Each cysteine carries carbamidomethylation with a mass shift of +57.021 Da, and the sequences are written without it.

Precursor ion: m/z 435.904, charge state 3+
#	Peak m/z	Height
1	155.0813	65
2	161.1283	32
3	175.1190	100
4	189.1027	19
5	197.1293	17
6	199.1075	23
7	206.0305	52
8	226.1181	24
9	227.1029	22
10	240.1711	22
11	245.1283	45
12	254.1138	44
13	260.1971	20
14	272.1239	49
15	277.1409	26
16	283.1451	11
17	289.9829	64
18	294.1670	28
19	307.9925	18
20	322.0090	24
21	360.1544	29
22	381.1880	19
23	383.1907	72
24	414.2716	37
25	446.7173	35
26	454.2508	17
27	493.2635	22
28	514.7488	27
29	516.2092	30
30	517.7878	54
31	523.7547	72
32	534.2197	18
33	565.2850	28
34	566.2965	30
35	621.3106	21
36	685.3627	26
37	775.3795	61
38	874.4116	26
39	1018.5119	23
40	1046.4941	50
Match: unknown
Observed mass: 1304.690 Da

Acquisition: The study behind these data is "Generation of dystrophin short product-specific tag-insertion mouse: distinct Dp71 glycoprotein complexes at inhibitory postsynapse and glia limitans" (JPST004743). In terms of species, the sample is from Mus musculus. The sample was digested using trypsin. Acquisition details: instrument Q Exactive, fragmentation HCD.